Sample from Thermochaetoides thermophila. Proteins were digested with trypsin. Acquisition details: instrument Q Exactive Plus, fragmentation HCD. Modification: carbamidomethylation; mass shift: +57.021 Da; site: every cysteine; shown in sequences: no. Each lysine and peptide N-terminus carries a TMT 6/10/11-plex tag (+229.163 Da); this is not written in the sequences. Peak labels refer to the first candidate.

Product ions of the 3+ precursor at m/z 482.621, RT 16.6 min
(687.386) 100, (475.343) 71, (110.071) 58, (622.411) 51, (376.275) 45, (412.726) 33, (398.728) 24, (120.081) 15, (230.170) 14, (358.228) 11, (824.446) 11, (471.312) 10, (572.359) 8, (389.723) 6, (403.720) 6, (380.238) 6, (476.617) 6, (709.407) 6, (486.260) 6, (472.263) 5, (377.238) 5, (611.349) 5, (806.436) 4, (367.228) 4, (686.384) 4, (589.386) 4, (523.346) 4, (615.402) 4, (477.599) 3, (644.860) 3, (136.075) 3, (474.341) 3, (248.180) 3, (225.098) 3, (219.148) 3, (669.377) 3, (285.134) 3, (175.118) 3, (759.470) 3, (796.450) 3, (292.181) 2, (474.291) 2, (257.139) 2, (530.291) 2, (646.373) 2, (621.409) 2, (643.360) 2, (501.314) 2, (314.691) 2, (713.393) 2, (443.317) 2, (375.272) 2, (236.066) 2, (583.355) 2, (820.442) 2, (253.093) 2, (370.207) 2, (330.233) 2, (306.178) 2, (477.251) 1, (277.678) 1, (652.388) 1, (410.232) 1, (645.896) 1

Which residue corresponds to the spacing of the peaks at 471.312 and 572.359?
The two peaks differ by 101.047; this matches threonine (T), residue mass 101.048.

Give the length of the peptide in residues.
It contains 8 residues.

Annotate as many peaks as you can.
H immonium	110.071
F immonium	120.081
int DH-CO	225.098
tag ion	230.170
int DH	253.093
int HF-CO	257.139
int HF	285.134
a1	330.233
b1	358.228
y1	376.275
y4++	380.238
b5-H2O++	403.720
b5++	412.726
a2	443.317
b2	471.312
y2	475.343
prec-H2O+++	476.617
b6-H2O++	477.251
b6++	486.260
b3	572.359
y3	622.411
b4-H2O	669.377
b4	687.386
y4	759.470
a5	796.450
b5-H2O	806.436
b5	824.446

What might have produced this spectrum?
QITDHFVK (firm)

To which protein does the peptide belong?
Phosphotransferase (CTHT_0057190, G0SCG9, Chaetomium thermophilum), residues 45 to 52.

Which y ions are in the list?
y1, y2, y3 and y4.

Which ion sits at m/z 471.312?
Assignment for m/z 471.312: b2, i.e. the first 2 residues (QI), charge 1+.